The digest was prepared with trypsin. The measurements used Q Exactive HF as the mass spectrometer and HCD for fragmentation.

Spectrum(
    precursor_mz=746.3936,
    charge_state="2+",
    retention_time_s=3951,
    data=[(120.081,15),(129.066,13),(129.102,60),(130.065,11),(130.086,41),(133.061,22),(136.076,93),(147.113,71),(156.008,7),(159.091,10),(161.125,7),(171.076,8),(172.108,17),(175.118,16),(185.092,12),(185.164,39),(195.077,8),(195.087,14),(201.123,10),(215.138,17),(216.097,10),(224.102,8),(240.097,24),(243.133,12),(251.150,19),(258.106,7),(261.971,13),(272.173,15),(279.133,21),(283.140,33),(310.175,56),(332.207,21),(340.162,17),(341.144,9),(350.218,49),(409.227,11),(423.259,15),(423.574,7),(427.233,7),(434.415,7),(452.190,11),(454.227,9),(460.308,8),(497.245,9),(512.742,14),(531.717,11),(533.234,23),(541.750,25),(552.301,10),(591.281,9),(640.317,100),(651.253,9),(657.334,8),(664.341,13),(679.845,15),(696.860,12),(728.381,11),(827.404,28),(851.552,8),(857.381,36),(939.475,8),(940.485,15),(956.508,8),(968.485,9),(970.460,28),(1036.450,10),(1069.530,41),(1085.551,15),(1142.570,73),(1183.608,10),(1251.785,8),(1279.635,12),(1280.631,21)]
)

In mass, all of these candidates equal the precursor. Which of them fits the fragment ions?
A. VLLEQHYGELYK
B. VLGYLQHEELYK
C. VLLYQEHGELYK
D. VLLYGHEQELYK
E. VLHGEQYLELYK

E (VLHGEQYLELYK). Number of matched b and y ions: 9 for A, 9 for B, 9 for C, 9 for D and 15 for E.

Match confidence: 99%
Ions assigned:
m/z 129.102: y1-H2O
m/z 130.086: y1-NH3
m/z 136.076: Imm-Y
m/z 147.113: y1
m/z 185.164: a2
m/z 195.087: internal-HG
m/z 215.138: internal-LE-CO
m/z 240.097: internal-EQ-H2O
m/z 243.133: internal-LE
m/z 251.150: internal-LH
m/z 258.106: internal-EQ
m/z 310.175: y2
m/z 332.207: b3-H2O
m/z 350.218: b3
m/z 423.259: y3
m/z 452.190: internal-HGEQ
m/z 552.301: y4
m/z 640.317: y10++
m/z 664.341: b6
m/z 696.860: y11++
m/z 827.404: b7
m/z 939.475: y7-NH3
m/z 940.485: b8
m/z 956.508: y7
m/z 1069.530: b9
m/z 1085.551: y8
m/z 1142.570: y9
m/z 1279.635: y10